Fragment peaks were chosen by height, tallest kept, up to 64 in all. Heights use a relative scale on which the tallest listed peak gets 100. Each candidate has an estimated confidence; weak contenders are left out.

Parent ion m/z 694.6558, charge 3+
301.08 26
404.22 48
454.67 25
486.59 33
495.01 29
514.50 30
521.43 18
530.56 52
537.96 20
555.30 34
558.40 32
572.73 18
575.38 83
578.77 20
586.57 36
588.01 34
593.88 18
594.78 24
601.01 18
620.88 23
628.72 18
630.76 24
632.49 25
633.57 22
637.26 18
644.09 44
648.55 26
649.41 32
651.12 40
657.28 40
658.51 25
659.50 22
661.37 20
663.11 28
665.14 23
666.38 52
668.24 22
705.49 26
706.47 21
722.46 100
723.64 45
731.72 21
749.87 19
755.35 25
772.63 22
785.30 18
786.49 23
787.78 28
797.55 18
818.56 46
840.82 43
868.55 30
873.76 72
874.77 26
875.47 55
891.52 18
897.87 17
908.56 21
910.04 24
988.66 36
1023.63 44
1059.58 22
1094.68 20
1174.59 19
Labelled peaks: 404.22 y3 +NDR | 575.38 y4 +K[Carbamyl] | 722.46 y5 +F | 908.56 y6 +W | 1023.63 y7 +D | 1094.68 y8 +A | 301.08 b2 +YH | 818.56 b7 | 875.47 b8 +G | 988.66 b9 +L | 495.01 b9(2+) | 1059.58 b10 +A | 530.56 b10(2+) | 1174.59 b11 +D | 588.01 b11(2+) | 521.43 b10-H2O(2+) | 705.49 b6 or y5-NH3 | 891.52 y15(2+) or y6-NH3 | 723.64 y5 iso1
Putative peptide: YHMESGLGLADWFK[Carbamyl]NDR (high, 90%)
Molecular formula: C92H132N26O28S | Intensity explained: 38% | Cleavages seen: 9 of 16 | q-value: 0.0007 | Residues whose order the peaks leave open: Y1-H2, M3-L7, N15-R17

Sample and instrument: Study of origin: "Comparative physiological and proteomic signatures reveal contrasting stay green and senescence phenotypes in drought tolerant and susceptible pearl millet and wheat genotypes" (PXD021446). Species listed for the study: Triticum aestivum and [Pennisetum] glaucum subsp. monodii. Recorded for this sample: extract: total protein, SDS-PAGE pre-fractionated, in-gel tryptic digest. The digest was prepared with trypsin. Fragmentation was carried out by CID, with LTQ Orbitrap Elite as the instrument. Fragment tolerance: 0.5 m/z.